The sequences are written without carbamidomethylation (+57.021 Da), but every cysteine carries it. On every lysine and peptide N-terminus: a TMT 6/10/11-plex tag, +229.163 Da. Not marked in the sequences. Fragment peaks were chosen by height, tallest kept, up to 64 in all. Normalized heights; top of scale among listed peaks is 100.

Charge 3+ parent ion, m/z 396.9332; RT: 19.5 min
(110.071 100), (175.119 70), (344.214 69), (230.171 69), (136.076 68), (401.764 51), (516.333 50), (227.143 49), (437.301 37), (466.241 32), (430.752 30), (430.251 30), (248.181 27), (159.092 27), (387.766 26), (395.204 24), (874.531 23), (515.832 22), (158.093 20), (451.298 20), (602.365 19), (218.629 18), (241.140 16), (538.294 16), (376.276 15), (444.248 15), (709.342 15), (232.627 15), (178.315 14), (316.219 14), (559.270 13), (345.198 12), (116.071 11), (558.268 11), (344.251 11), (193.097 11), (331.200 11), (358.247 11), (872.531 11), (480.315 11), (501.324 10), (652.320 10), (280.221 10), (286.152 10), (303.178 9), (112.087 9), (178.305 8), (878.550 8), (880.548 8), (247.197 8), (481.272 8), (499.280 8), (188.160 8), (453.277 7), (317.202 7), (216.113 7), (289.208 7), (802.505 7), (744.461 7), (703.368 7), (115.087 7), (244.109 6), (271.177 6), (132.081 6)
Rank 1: KGASVIR - near certain
Mods: only the fixed ones | Calculated monoisotopic mass: 1187.7756 Da | Error: +1.8 ppm | Neutral mass: 1187.778 Da | Residues whose order the peaks leave open: G2-A3
Peak labels:
175.12: y1
230.17: intact tag
401.76: b4^2
158.09: y1-17
451.30: b5^2
602.37: y6
358.25: b3^2
112.09: Imm-R-17
271.18: y2-17
Looks chimeric with: NHGWYQR, 3+, precursor 397.21. Ions: y2 303.18, y3 466.24, b2 481.27, b3 538.29, y4 652.32, y5 709.34

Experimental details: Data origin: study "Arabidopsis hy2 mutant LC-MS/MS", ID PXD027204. The sample analysed here came from Arabidopsis thaliana. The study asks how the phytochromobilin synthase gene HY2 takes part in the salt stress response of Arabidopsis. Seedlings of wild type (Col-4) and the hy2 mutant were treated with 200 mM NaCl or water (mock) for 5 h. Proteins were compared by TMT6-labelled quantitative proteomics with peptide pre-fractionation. Recorded for this sample: strain: Col-4; material: seedlings; genotype: wild type; medium: half-strength Murashige and Skoog, 1% sucrose, agar; fraction: 5. Digest: trypsin. Spectra were acquired by HCD fragmentation; the instrument was Orbitrap Fusion Lumos.